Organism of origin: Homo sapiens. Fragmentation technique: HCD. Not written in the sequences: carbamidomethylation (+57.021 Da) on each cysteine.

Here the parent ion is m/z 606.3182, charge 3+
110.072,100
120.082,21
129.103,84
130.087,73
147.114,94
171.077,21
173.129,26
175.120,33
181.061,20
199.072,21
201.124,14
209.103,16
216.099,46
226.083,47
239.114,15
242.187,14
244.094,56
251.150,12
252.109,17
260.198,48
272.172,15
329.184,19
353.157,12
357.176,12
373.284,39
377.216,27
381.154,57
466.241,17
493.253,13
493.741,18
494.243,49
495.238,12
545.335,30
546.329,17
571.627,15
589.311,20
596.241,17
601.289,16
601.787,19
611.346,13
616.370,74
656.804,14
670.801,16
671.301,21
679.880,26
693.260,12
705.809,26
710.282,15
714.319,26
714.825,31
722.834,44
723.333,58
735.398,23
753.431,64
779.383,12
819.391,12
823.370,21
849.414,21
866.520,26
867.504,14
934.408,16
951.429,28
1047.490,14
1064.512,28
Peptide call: NENTHNLQIHAGDILK
Est. probability: 0.99
Modified residues: none; Formula: C77H125N25O26; Calculated mass: 1815.9228 Da; Bond coverage: 12 of 15; From protein: Archaemetzincin-2 (AMZ2, Q86W34); Position in protein: 142-157; Species: Homo sapiens; Observed mass: 1815.933 Da
Fragment assignments:
110.072: imm H
129.103: y1-H2O
130.087: y1-NH3
147.114: y1
209.103: internal HA
216.099: a2
226.083: b2-H2O
239.114: internal TH
242.187: y2-H2O
244.094: b2
251.150: internal IH
252.109: internal HN
260.198: y2
353.157: internal NTH
357.176: internal AGDI
373.284: y3
377.216: y7 2+
381.154: internal HAGD
466.241: internal THNL
493.253: internal HNLQ
545.335: y5
596.241: b5
601.289: b10 2+
601.787: b10 2+ 13C
611.346: y11 2+
616.370: y6
656.804: b12-NH3 2+
679.880: y12 2+
693.260: b6-NH3
710.282: b6
714.319: b13-NH3 2+
714.825: b13-NH3 2+ 13C
722.834: b13 2+
723.333: b13 2+ 13C
753.431: y7
779.383: b14 2+
823.370: b7
866.520: y8
934.408: b8-NH3
951.429: b8
1047.490: b9-NH3
1064.512: b9